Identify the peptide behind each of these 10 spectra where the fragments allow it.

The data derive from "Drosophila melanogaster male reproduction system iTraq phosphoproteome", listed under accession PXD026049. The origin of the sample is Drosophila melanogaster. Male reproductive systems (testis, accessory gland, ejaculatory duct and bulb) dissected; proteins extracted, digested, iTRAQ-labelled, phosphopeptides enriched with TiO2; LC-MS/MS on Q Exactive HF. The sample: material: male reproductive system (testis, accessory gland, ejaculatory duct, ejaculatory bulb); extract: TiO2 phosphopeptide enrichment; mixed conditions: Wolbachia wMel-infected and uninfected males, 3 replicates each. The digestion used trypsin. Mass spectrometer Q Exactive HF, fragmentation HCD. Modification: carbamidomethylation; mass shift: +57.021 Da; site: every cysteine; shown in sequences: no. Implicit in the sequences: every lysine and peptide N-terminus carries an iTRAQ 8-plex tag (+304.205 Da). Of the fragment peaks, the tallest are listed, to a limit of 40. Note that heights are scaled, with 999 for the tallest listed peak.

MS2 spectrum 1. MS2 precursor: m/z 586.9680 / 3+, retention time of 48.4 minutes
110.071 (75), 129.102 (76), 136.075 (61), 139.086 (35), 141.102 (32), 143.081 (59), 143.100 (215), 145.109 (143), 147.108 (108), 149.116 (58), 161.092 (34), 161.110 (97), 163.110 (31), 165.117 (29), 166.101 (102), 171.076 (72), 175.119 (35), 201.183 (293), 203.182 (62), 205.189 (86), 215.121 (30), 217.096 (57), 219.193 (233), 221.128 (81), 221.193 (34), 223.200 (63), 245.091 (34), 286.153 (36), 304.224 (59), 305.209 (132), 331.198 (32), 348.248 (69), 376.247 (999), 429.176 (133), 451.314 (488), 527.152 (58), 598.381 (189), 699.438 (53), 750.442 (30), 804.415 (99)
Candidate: APS(+79.97)FDASTFK
Match confidence: about even, 60%
Close rivals: APSFDAS(+79.97)TFK, less likely, 10%; other, less likely, 30%
The fragments leave the site open.
Measured neutral mass: 1757.882 Da
Explained peaks, taking the likeliest candidate:
m/z 348.248: a1
m/z 376.247: b1
m/z 451.314: y1
m/z 527.152: int(PS(+79.97)FD)
m/z 598.381: y2
m/z 699.438: y3
m/z 804.415: b5-98

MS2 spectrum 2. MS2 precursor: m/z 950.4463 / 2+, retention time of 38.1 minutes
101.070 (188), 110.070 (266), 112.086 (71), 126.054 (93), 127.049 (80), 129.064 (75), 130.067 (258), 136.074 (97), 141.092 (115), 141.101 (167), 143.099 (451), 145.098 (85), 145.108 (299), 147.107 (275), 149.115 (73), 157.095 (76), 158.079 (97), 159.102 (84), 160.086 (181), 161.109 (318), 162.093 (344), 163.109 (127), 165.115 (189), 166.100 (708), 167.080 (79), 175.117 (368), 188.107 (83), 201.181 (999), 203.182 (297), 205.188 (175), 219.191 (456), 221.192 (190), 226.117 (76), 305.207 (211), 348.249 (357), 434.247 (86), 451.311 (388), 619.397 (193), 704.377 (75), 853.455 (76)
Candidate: no peptide assigned
Measured neutral mass: 1898.878 Da

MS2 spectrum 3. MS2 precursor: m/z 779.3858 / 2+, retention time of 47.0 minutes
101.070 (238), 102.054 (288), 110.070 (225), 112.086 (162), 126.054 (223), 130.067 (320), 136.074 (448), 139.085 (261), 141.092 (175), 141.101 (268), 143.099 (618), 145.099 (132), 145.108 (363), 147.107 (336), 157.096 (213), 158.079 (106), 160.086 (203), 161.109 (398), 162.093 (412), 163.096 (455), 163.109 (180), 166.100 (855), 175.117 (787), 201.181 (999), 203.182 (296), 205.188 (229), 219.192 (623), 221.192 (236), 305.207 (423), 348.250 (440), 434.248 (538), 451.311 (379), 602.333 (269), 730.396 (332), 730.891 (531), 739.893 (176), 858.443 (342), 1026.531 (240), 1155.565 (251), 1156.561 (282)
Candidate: EVS(+79.97)PELCALR
Match confidence: about even, 45%
Close rivals: DYRQSSGGGGGGR, less likely, 5%; other, about even, 50%
Different peptides fit this precursor.
Measured neutral mass: 1556.757 Da
Explained peaks, taking the likeliest candidate:
m/z 102.054: imm E
m/z 112.086: imm R-17
m/z 175.117: y1
m/z 434.248: b1
m/z 602.333: b3-98
m/z 730.396: precursor-98^2
m/z 730.891: precursor-98^2 M+1
m/z 858.443: y7
m/z 1026.531: y9-98

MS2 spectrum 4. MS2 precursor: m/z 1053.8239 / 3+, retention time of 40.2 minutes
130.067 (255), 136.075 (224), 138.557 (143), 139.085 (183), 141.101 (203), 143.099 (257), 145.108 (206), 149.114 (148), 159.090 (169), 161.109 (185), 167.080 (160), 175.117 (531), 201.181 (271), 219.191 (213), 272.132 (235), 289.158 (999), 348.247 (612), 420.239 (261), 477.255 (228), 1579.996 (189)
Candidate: no peptide assigned
Measured neutral mass: 3158.450 Da

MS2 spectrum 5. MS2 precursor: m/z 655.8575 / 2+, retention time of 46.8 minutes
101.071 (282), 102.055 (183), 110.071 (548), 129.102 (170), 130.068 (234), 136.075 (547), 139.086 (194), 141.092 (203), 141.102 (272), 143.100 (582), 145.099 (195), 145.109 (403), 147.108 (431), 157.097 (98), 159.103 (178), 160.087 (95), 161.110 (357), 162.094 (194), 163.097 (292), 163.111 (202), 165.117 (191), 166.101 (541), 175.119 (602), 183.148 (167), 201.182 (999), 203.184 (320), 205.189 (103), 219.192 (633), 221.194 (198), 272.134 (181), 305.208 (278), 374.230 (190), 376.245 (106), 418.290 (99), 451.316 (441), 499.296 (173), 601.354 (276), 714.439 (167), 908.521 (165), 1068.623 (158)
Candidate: S(+79.97)LNLPLNR
Match confidence: more likely than not, 80%
Close rivals: other, less likely, 20%
Measured neutral mass: 1309.700 Da
Explained peaks:
m/z 175.119: y1
m/z 272.134: y2-17
m/z 499.296: y4
m/z 601.354: b3-98
m/z 714.439: b4-98

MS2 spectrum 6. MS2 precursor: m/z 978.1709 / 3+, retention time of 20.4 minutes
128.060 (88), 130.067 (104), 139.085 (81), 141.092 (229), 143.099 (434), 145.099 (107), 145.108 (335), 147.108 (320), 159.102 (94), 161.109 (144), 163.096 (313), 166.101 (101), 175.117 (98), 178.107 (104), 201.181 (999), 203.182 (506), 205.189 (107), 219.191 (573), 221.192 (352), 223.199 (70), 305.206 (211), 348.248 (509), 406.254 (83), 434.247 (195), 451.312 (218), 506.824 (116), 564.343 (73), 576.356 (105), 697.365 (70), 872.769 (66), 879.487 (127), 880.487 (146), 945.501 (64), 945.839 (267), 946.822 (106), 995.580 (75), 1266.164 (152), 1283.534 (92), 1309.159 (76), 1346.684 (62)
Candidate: TIGYTTVTHFNVVHVDCHTSAIR
Match confidence: less likely, 35%
Close rivals: other, more likely than not, 65%
Measured neutral mass: 2931.491 Da
Explained peaks:
m/z 175.117: y1
m/z 406.254: b1
m/z 576.356: b3
m/z 697.365: y12^2

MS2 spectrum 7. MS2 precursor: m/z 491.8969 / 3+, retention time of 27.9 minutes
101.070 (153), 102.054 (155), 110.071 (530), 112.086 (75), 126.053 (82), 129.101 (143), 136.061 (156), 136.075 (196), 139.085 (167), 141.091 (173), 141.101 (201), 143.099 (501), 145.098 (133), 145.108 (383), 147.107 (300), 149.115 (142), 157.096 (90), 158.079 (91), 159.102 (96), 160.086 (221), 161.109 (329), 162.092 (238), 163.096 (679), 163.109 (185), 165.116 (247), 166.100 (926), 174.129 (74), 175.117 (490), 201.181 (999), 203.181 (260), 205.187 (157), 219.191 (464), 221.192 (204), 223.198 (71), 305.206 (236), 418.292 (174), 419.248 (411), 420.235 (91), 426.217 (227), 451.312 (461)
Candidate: unassigned
Measured neutral mass: 1472.669 Da

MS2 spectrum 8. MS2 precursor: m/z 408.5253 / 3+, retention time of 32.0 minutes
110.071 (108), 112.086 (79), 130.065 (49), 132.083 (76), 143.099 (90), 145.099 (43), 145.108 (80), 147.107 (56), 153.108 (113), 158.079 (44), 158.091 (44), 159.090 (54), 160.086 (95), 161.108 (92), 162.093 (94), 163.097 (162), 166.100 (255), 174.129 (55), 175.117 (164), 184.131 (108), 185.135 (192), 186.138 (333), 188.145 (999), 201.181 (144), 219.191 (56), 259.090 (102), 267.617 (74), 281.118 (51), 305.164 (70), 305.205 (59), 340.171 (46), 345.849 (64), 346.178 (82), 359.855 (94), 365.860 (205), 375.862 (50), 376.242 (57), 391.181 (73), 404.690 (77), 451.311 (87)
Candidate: no peptide assigned
Measured neutral mass: 1222.554 Da

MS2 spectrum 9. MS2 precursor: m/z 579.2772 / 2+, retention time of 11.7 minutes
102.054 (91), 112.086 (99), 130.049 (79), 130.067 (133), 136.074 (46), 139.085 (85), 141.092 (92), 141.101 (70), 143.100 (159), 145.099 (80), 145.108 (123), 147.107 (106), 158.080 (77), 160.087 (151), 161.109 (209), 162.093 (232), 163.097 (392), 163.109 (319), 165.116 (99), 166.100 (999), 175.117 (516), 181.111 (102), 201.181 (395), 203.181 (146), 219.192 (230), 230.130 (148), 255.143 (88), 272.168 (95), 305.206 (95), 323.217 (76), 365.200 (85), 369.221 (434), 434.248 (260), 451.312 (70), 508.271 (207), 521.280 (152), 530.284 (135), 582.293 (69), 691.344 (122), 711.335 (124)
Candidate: ESTS(+79.97)PPR
Match confidence: more likely than not, 65%
Close rivals: EST(+79.97)SPPR, less likely, 5%; other, less likely, 30%
The fragments leave the site open.
Measured neutral mass: 1156.540 Da
Explained peaks, taking the likeliest candidate:
m/z 102.054: imm E
m/z 112.086: imm R-17
m/z 175.117: y1
m/z 255.143: y2-17
m/z 272.168: y2
m/z 305.206: tag ion
m/z 369.221: y3
m/z 434.248: b1
m/z 521.280: b2
m/z 530.284: precursor-98^2
m/z 691.344: b4-98

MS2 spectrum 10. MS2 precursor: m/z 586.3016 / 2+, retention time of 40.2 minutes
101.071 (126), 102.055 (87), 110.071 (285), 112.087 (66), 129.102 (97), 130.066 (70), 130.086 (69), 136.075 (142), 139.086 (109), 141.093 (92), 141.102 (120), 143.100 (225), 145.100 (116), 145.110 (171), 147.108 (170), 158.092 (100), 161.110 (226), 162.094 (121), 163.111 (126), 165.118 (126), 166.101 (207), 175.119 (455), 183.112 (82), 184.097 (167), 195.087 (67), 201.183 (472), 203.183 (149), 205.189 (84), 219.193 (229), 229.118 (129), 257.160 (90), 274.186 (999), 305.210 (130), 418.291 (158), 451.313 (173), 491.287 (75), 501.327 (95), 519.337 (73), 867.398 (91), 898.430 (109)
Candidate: no confident match
Measured neutral mass: 1170.589 Da